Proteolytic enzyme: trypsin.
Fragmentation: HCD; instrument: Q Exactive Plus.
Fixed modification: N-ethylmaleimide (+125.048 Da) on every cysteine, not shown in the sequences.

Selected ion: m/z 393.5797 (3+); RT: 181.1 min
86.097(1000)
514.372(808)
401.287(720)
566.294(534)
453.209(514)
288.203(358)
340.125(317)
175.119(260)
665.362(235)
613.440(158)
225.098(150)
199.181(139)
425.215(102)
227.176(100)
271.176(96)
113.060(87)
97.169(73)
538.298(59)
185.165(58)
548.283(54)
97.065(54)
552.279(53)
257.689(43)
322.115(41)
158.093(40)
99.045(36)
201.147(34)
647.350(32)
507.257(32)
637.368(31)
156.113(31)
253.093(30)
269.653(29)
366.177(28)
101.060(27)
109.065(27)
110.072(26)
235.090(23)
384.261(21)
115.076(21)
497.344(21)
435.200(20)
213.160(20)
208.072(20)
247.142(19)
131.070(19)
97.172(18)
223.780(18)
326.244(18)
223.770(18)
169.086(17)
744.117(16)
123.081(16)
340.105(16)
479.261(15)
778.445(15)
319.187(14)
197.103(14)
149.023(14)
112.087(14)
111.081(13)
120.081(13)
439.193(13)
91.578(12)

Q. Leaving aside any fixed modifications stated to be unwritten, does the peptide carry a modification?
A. No reportable modification.

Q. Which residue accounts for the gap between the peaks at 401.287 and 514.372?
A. The spacing of 113.085 matches leucine or isoleucine (L/I), whose residue mass is 113.084.

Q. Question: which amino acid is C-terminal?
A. Arginine, R.

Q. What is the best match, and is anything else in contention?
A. SHDILVLLLR
Confidence: 0.99

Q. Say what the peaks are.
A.
86.097	Imm-L/I
110.072	Imm-H
112.087	Imm-R-NH3
158.093	y1-NH3
175.119	y1
185.165	int LV-CO
197.103	a2
199.181	int IL-CO
201.147	y3^2
213.160	int LV
225.098	b2
227.176	int IL
253.093	int HD
257.689	y4^2
271.176	y2-NH3
288.203	y2
322.115	b3-H2O
326.244	int ILV
340.125	b3
366.177	int HDI
384.261	y3-NH3
401.287	y3
425.215	a4
435.200	b4-H2O
453.209	b4
479.261	int HDIL
497.344	y4-NH3
514.372	y4
538.298	a5
548.283	b5-H2O
566.294	b5
613.440	y5
637.368	a6
647.350	b6-H2O
665.362	b6
778.445	b7

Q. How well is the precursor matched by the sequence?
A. The calculated m/z comes out at 393.5800, for an error of -0.9 ppm.